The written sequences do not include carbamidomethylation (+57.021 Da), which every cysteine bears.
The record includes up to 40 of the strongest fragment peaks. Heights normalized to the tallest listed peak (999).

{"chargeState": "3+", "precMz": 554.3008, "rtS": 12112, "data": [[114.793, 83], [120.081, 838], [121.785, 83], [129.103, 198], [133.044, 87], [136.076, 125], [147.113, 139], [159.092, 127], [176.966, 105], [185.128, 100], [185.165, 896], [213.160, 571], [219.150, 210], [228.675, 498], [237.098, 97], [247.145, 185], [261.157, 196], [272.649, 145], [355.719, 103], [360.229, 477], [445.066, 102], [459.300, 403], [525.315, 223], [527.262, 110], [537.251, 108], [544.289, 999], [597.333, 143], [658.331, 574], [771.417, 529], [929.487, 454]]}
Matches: {"IVFVLCSALNPWNK": 0.99}
Mods: only the fixed ones
Chemical formula: C78H121N19O19S
Explained intensity: 81%
Cleavages seen: 9 of 13
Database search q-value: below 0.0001
Organism: Mus musculus
Neutral mass: 1659.881 Da
Peak assignments:
120.081: F immonium
129.103: y1-H2O
133.044: C(cam) immonium
147.113: y1
159.092: W immonium
185.128: int. AL
185.165: a2
213.160: b2
219.150: int. VF-CO
247.145: int. VF
261.157: y2
272.649: y4++
360.229: b3
459.300: b4
527.262: y4-NH3
544.289: y4
658.331: y5
771.417: y6
929.487: y8

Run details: The sample material stems from Mus musculus. Experimental condition: material: primary hepatocytes; genotype: liver-specific Cluh knockout. Digestion enzyme: trypsin. Which instrument and fragmentation? Q Exactive and HCD.